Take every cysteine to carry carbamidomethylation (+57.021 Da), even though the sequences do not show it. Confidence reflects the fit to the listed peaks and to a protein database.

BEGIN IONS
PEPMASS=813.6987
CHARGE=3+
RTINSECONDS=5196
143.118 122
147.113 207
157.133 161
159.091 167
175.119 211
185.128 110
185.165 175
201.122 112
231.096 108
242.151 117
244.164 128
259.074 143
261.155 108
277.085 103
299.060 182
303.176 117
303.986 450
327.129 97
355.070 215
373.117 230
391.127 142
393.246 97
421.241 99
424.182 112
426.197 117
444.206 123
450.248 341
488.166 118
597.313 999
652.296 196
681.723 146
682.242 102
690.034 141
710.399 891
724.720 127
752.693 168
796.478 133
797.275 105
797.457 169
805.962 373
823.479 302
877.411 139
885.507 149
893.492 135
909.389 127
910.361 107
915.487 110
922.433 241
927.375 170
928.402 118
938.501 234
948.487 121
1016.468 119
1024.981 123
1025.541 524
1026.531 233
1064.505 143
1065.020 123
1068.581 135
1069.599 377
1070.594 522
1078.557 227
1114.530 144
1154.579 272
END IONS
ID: EM[+15.9949]NPPDNIDNEESDIIFFQR (secure, 99%)
PTMs: oxidation on M2 | Mass error: +1.9 ppm | Measured neutral mass: 2438.074 Da
Annotation: 175.119 -> y1, 259.074 -> b2-H2O, 277.085 -> b2, 303.176 -> y2, 327.129 -> b3-CH4SO, 373.117 -> b3-H2O, 391.127 -> b3, 424.182 -> b4-CH4SO, 450.248 -> y3, 597.313 -> y4, 652.296 -> internal-PPDNID, 682.242 -> b6-H2O, 710.399 -> y5, 797.275 -> b7-NH3, 823.479 -> y6, 910.361 -> b8-NH3, 927.375 -> b8, 938.501 -> y7, 1016.468 -> y17-NH3^2+, 1024.981 -> y17^2+, 1025.541 -> y8, 1154.579 -> y9

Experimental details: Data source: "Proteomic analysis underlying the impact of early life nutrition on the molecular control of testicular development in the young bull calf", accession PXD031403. Organism of origin: Bos taurus. The protease used was trypsin. Acquired on Q Exactive with HCD.